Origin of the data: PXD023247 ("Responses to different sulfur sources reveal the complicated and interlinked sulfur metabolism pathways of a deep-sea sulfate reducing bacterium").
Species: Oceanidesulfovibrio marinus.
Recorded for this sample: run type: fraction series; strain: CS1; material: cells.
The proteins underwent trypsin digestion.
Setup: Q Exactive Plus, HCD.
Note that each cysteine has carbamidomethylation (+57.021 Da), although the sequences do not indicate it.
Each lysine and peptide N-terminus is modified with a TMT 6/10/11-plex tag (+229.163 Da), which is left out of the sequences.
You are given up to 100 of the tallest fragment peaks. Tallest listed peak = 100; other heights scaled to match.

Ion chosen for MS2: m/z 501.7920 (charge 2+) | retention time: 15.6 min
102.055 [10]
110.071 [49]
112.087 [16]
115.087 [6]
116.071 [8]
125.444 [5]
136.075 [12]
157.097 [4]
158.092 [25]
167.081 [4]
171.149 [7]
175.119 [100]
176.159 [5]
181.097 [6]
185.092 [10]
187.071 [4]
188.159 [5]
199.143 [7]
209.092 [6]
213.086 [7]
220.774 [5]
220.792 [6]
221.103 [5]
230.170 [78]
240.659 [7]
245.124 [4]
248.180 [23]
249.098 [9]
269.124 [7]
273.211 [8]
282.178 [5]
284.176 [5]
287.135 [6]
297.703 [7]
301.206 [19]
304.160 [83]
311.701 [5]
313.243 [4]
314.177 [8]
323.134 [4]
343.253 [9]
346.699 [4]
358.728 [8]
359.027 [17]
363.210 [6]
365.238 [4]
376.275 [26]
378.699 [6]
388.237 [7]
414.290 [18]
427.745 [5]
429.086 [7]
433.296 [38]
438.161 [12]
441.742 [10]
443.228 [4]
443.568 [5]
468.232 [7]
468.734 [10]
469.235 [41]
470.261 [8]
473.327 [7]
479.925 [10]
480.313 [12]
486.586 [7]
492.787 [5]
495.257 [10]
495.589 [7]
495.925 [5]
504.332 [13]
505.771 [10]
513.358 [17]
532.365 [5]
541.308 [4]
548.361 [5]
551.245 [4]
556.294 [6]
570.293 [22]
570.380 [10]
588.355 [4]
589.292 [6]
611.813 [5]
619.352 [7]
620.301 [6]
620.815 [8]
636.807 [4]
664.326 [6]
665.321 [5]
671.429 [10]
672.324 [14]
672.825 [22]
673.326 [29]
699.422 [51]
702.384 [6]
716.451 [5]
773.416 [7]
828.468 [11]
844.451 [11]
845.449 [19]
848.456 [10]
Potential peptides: {"AIVGEER": "99%"}
Formula: C40[13C]4H76N11[15N]O14
Explained intensity: 38%
Cleavages seen: 6 of 6
Measured neutral mass: 1001.569 Da
Residues the ladder does not order: none
Peak assignments:
175.12 y1
304.16 y2
589.29 y5
301.21 b1
414.29 b2
513.36 b3
570.38 b4
699.42 b5
828.47 b6
158.09 y1-NH3
287.14 y2-NH3
273.21 a1
671.43 a5
492.79 prec-H2O++
102.06 immonium E
112.09 immonium R-NH3
230.17 tag ion